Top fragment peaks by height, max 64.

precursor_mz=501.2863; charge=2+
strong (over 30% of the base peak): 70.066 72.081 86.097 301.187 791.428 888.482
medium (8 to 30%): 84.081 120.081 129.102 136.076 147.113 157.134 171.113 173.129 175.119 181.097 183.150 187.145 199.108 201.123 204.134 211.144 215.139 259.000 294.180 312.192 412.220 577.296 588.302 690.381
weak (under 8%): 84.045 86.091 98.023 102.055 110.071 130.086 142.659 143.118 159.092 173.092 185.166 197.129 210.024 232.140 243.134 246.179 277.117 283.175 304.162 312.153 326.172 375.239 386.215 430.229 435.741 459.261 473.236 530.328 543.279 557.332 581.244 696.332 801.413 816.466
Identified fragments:
ion	m/z
y1 +K	147.11
y2 +G	204.13
y3 +P	301.19
y4 +E	430.23
y5 +F	577.30
y6 +L	690.38
y7 +T	791.43
y8 +P	888.48
b2 +IP	211.14
b3 +T	312.19
y1-18	129.10
y1-17	130.09
y3-18	283.18
y4-18	412.22
y8-18^2	435.74
b3-18	294.18
a2	183.15
PT-28 internal	171.11
PT-18 internal	181.10
TL-28 internal	187.15
TL-18 internal	197.13
PT internal	199.11
TL internal	215.14
FE internal	277.12
PTLF internal	459.26
PTLFE internal	588.30
P immonium	70.07
E-18 immonium	84.05
K-17 immonium	84.08
L/I immonium	86.10
E immonium	102.06
F immonium	120.08
Best match: IPTLFEPGK
Probability correct: 0.99
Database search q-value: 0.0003
Precursor neutral mass: 1000.558 Da

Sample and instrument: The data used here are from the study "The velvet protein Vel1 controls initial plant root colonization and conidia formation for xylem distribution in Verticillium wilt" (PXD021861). Sample species: Verticillium dahliae JR2. The sample was digested using trypsin. Spectra from Q Exactive HF. Processing: isotope clusters collapsed and converted to charge 1; other peaks left as measured.